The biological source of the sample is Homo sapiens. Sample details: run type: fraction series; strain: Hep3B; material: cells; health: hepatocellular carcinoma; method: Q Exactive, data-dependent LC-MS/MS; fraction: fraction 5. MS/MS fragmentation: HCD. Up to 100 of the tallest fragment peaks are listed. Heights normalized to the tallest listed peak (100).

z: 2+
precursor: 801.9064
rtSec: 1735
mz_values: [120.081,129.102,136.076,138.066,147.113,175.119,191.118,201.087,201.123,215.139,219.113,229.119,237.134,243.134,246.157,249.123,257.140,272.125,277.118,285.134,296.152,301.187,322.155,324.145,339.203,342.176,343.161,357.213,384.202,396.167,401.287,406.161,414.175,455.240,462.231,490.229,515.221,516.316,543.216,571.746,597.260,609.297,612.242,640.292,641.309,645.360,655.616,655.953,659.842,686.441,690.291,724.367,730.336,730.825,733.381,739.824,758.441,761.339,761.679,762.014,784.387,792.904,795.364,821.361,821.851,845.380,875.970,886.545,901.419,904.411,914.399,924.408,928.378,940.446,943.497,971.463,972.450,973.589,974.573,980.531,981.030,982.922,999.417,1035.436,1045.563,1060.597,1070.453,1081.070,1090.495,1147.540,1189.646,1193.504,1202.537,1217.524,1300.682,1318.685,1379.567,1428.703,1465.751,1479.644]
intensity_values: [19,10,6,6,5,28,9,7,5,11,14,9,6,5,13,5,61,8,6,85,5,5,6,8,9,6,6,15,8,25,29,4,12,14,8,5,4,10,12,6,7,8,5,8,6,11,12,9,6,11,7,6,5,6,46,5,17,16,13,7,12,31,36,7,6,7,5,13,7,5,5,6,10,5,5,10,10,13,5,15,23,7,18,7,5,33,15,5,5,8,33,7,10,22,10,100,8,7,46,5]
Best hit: HFEESSKLEDLLR
Chance of being right: 0.99
Close rivals: none close
PTMs: none; Precursor error: -4.2 ppm; Bonds covered: 10 of 12
Peak labels:
175.119 y1
401.287 y3
516.316 y4
645.360 y5
758.441 y6
886.545 y7
1060.597 y9
1189.646 y10
1318.685 y11
659.842 y11 2+
1465.751 y12
733.381 y12 2+
285.134 b2
414.175 b3
543.216 b4
845.380 b7
1202.537 b10
1428.703 b12
1300.682 y11-H2O
724.367 y12-H2O 2+
396.167 b3-H2O
612.242 b5-H2O
940.446 b8-H2O
257.140 a2
792.904 precursor-H2O 2+
215.139 int. LE-CO
243.134 int. LE
249.123 int. FE-CO
277.118 int. FE
406.161 int. FEE
120.081 immonium F
Probably co-isolated: IDGVFAAC[Carbamidomethyl]QSGSFDK [z=2] - y1 147.113, b2 229.119, y6 640.292, y8 928.378, y9 999.417, y10 1070.453, y11 1217.524